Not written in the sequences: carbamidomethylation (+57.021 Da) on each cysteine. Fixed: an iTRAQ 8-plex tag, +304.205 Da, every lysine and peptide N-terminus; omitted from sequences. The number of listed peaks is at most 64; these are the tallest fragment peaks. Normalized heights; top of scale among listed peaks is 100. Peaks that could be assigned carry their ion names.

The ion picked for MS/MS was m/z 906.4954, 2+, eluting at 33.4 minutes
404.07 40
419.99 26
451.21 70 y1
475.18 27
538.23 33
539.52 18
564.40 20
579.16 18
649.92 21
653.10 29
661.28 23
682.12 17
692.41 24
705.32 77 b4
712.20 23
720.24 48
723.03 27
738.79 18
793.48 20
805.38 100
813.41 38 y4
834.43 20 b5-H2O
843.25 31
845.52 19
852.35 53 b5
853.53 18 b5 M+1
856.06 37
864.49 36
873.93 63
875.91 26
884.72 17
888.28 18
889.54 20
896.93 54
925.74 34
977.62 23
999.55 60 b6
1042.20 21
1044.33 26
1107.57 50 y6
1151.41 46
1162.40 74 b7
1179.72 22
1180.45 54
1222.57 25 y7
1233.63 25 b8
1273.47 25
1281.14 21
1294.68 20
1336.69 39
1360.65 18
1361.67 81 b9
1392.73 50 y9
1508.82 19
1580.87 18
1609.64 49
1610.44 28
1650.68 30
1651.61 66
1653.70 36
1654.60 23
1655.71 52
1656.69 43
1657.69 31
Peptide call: DGLDFFYAQK
Match confidence: 0.99
PTMs: only the fixed ones
Monoisotopic mass: 1810.9715 Da
Mass error: +2.6 ppm
Intensity explained: 29%
Bonds covered: 8 of 9
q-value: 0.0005
Source protein: 60S ribosomal export protein NMD3 (NMD3, P38861)
Protein positions: 195-204
Order not shown by the fragments: G2-L3

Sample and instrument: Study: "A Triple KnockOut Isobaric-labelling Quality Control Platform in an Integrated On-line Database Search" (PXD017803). The sample was taken from Saccharomyces cerevisiae. Yeast digests labelled with TMTpro following the SL-TMT protocol; analysed on Orbitrap Fusion/Fusion Lumos by real-time search SPS-MS3 or high-resolution MS2. Protein digestion was performed with trypsin. Fragmentation used: CID. Fragments were measured at unit resolution, so match them within 0.5 m/z.